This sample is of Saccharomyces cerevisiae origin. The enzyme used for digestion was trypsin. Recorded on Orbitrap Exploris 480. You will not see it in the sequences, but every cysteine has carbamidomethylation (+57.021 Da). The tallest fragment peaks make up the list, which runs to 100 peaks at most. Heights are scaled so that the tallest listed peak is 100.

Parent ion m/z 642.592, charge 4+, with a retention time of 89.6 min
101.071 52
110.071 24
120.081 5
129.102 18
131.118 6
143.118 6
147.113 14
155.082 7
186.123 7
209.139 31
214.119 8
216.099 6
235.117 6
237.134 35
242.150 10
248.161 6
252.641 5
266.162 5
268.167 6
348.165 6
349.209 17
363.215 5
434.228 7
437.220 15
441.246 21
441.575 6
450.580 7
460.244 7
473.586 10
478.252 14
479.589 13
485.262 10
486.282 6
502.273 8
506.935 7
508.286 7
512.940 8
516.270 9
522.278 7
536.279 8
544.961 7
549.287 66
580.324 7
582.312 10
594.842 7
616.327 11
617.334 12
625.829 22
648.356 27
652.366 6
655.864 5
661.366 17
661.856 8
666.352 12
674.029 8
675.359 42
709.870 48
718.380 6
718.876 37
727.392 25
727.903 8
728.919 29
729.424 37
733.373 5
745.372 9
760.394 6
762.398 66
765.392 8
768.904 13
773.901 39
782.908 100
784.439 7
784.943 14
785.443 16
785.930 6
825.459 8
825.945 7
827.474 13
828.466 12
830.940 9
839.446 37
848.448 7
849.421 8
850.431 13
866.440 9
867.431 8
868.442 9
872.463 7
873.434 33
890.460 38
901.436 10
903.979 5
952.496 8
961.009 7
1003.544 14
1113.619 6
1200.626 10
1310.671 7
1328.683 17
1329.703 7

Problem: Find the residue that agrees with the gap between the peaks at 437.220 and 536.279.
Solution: The difference is 99.059, which corresponds to valine (V), residue mass 99.068.

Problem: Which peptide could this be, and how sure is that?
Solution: HVEAVKDRIDSVSQLQNVAETTK
Reliability: 99%
Lower-ranked matches: none

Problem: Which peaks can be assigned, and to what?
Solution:
b14^2 782.908
y7 762.398
y5 549.287
imm. Q 101.071
b13-18^2 709.870
b12^2 675.359
b14-18^2 773.901
y8 890.460
b13^2 718.876
b15^2 839.446
b2 237.134
y8-17 873.434
a2 209.139
y6 648.356
imm. H 110.071
b11^2 625.829
y1-18 129.102
y3 349.209
b4 437.220
y9 1003.544
y4 478.252
y1 147.113
b13^3 479.589
b12-18^2 666.352
y11-18 1200.626
b10^2 582.312
y7-17 745.372
b15-17^2 830.940
b5 536.279
int. NV 214.119
y9^2 502.273
y17^2 952.496
b12^3 450.580
y8-18 872.463
a5 508.286
int. NV-28 186.123
y4-18 460.244
b14^3 522.278
y2 248.161
int. SQ 216.099
y14^2 760.394
b3-18 348.165
Probable co-eluting peptide: AVAHTVADTLQPGLPHKPLPSDLGK/4 at m/z 641.36, with b3 242.150, y6 616.327, b8 765.392, b9 866.440